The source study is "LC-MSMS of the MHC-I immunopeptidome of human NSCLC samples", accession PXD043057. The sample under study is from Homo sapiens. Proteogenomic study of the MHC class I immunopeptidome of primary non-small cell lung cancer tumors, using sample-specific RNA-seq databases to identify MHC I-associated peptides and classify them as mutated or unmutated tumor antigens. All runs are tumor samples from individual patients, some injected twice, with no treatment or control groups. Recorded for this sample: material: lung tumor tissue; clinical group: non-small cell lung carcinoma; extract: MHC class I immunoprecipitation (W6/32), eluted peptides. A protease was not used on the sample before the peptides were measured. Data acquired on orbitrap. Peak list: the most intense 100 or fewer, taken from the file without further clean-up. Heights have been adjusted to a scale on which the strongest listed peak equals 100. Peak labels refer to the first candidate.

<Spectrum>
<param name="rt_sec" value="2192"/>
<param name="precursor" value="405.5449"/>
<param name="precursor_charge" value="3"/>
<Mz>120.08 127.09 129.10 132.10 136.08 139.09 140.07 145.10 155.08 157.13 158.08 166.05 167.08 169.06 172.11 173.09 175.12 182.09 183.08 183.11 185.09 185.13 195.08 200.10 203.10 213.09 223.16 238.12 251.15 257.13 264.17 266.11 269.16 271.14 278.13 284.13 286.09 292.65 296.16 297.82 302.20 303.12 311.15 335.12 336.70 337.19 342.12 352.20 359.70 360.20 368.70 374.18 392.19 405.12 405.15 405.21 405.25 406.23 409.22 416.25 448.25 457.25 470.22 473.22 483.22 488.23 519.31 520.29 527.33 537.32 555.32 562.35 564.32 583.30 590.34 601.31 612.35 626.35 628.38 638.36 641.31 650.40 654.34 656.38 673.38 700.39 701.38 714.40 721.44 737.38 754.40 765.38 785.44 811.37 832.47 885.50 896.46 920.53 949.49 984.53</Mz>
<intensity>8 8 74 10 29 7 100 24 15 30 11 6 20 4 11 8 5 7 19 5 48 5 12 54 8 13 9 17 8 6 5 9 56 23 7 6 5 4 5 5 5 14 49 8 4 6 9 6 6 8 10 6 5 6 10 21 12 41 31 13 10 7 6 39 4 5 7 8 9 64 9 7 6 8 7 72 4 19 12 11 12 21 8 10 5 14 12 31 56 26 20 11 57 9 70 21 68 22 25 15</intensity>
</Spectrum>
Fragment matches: 132.10 (y1) | 269.16 (y2) | 473.22 (y4) | 601.31 (y5) | 714.40 (y6) | 785.44 (y7) | 457.25 (y8²⁺) | 984.53 (y9) | 251.15 (y2-H2O) | 352.20 (y3-CH4SO) | 409.22 (y4-CH4SO) | 537.32 (y5-CH4SO) | 292.65 (y5-NH3²⁺) | 650.40 (y6-CH4SO) | 721.44 (y7-CH4SO) | 896.46 (y8-NH3) | 920.53 (y9-CH4SO) | 213.09 (b2-H2O) | 284.13 (b3-H2O) | 483.22 (b5-H2O) | 203.10 (a2) | 271.14 (AQA internal) | 342.12 (GM(+15.99)H internal) | 470.22 (KGM(+15.99)H internal)
Candidates: {"ETAQAIKGM(+15.99)HI": "99%"}
Modified residues: oxidation on M9 | Formula: C51H87N15O17S | Precursor error: +0.3 ppm | Matched intensity: 35% | Organism: Homo sapiens | Stretches of unproven order: E1-T2, G8-M9